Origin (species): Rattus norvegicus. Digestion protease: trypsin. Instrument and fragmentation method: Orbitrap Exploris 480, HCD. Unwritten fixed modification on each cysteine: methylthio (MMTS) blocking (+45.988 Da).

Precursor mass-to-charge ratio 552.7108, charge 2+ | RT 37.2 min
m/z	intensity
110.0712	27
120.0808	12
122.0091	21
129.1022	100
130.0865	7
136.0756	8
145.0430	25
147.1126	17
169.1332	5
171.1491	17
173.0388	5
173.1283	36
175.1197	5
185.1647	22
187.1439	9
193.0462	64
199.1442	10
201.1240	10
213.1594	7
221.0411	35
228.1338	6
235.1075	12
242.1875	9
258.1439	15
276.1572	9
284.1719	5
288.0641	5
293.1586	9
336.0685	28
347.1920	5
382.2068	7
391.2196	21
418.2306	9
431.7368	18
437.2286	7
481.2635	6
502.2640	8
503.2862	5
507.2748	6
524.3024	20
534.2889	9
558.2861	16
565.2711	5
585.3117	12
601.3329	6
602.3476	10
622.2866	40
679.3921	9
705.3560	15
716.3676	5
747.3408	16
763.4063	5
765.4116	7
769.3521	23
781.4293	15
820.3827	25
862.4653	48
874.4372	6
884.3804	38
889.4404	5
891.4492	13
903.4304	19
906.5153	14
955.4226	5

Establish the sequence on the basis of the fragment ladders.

Precursor m/z 552.7108, charge 2+, neutral mass 1103.407 Da.

From a start of water plus a proton (19.018), the y ions read from the C-terminal end:
y1 147.1126: +128.0948 = K
y2 276.1572: +129.0446 = E
y3 347.1920: +71.0348 = A
y4 418.2306: +71.0386 = A
y5 565.2711: +147.0405 = M(+15.99)
y6 622.2866: +57.0155 = G
y7 769.3521: +147.0655 = F
y8 884.3804: +115.0283 = D
y9 955.4226: +71.0422 = A
From the last y ion to the intact peptide (MH+): 148.99 = C(+45.99)

b ladder (N-terminus first), start = proton (1.007):
b2 221.0411: +220.0338 = a gap that fits A + C(+45.99) (order open)
b3 336.0685: +115.0274 = D

The matched peptide reads CADFGM(+15.99)AAEK and has a calculated mass of 1103.409 Da.

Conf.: near certain, 99%
Assignments:
* 120.08 = imm. F
* 122.01 = a1
* 129.10 = y1-H2O
* 130.09 = y1-NH3
* 147.11 = y1
* 193.05 = a2
* 221.04 = b2
* 258.14 = y2-H2O
* 276.16 = y2
* 336.07 = b3
* 347.19 = y3
* 418.23 = y4
* 558.29 = y6-CH4SO
* 565.27 = y5
* 622.29 = y6
* 705.36 = y7-CH4SO
* 769.35 = y7
* 820.38 = y8-CH4SO
* 884.38 = y8
* 955.42 = y9